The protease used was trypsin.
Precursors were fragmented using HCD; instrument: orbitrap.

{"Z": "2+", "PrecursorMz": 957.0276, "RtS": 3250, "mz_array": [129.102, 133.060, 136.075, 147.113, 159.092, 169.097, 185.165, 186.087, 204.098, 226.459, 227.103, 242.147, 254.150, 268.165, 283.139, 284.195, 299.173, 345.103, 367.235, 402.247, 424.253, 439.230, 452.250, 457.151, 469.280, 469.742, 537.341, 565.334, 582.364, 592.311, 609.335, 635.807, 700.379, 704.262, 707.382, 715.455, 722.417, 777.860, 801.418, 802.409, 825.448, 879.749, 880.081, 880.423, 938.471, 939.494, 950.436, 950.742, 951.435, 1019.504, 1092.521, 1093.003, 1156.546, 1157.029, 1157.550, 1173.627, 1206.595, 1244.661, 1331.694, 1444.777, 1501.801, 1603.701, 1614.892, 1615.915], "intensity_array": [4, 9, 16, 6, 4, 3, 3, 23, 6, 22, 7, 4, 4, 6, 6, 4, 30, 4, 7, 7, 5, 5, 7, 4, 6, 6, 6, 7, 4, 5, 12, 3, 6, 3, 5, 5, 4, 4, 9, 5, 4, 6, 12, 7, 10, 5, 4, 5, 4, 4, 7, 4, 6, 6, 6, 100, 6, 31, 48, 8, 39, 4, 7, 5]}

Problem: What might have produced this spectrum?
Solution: ANLLGLSAPEMTTLVGGLR, probability 0.99

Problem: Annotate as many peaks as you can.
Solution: internal-AP = 169.10, b2 = 186.09, internal-PE = 227.10, internal-LLG = 284.20, b3 = 299.17, y4 = 402.25, b5-NH3 = 452.25, b5 = 469.28, b6-NH3 = 565.33, b6 = 582.36, y7 = 715.46, b8-H2O = 722.42, y11 = 1173.63, y12 = 1244.66, y13 = 1331.69, y14 = 1444.78, y15 = 1501.80, y16 = 1614.89

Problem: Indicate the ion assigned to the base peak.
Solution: The peak at m/z 1173.627 comes from y11, that is, the last 11 residues (PEMTTLVGGLR), charge 1+.